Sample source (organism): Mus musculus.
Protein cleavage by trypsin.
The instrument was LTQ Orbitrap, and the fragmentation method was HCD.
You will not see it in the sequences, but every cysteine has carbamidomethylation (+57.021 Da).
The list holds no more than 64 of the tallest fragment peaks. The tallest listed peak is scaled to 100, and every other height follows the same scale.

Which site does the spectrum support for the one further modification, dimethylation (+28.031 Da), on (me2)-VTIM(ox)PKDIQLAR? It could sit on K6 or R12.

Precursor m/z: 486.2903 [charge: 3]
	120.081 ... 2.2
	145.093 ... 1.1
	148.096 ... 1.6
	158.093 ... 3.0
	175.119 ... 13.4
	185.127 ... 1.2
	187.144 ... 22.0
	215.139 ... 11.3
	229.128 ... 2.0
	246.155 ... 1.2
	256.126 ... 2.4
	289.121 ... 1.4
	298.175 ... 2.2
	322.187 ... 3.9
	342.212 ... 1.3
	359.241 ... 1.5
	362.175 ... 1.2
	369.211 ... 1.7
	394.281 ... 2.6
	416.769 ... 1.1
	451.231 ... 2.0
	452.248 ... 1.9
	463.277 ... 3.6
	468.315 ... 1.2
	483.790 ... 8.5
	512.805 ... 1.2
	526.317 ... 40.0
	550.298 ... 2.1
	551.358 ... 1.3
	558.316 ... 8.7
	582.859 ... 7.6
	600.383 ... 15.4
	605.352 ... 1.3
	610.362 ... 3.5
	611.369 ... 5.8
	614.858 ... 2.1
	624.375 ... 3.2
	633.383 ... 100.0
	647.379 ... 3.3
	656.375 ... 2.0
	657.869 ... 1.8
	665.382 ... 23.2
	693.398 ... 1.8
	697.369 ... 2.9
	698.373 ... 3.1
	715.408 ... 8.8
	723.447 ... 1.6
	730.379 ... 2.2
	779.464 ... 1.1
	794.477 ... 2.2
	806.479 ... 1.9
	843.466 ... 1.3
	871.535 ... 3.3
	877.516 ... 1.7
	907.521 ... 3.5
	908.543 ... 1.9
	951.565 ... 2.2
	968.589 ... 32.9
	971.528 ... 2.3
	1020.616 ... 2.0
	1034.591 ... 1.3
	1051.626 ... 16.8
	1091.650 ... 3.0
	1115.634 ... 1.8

Agreement with y1 at 175.119, y5 at 600.383 and y6 at 715.408 is found for K6 but not for R12. K6 carries the modification: (me2)-VTIM(ox)PK(me2)DIQLAR.

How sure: 90%
Identified fragments: y1 at 175.119; y2 at 246.155; y3 at 359.241; y5 at 600.383; y6 at 715.408; y7 at 871.535; y8 at 968.589; y9 at 1115.634; y9(2+) at 558.316; y10(2+) at 614.858; y11(2+) at 665.382; y1-NH3 at 158.093; y2-NH3 at 229.128; y3-NH3 at 342.212; y8-NH3 at 951.565; y9-CH4SO at 1051.626; y9-CH4SO(2+) at 526.317; y10-CH4SO(2+) at 582.859; y11-CH4SO(2+) at 633.383; y11-H2O(2+) at 656.375; int(TIM(ox)) at 362.175; int(PK(me2)D) at 369.211